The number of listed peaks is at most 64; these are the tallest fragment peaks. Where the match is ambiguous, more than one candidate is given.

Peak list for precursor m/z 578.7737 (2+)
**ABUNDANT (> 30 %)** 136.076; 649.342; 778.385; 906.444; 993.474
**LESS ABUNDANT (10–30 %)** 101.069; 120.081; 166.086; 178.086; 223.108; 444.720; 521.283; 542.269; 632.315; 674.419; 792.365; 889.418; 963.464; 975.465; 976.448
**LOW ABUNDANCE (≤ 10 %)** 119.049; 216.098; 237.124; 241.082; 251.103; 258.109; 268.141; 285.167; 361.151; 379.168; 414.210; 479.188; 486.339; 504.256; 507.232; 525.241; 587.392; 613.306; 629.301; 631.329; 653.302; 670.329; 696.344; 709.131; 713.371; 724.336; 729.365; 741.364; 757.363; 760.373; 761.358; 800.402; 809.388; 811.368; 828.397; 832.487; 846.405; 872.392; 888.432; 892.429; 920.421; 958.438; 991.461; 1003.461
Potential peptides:
1. YSQEQRQAF | 99%
Calculated mass: 1155.5309 Da | Mass error: +1.7 ppm | Explained intensity: 77% | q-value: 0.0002 | Taxon: Homo sapiens | Measured neutral mass: 1155.533 Da
What each peak is:
136.076 → imm Y
993.474 → y8
778.385 → y6
906.444 → y7
649.342 → y5
889.418 → y7-NH3
223.108 → a2
521.283 → y4
166.086 → y1
976.448 → y8-NH3
444.720 → y7-H2O++
792.365 → b6
632.315 → y5-NH3
120.081 → imm F
542.269 → internal QEQR
975.465 → y8-H2O
963.464 → a8
920.421 → b7
760.373 → y6-H2O
251.103 → b2
761.358 → y6-NH3
892.429 → a7
888.432 → y7-H2O
216.098 → internal SQ
361.151 → b3-H2O
237.124 → y2
504.256 → y4-NH3
991.461 → b8
414.210 → internal EQR
258.109 → internal QE
285.167 → internal QR

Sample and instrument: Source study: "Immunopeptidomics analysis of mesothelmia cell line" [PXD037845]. The sample was sourced from Homo sapiens. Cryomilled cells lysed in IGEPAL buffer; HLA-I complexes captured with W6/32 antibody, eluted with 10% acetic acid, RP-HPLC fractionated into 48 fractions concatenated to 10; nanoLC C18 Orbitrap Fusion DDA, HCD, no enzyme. There was no protease digestion in this experiment. For these measurements the instrument was Orbitrap Fusion.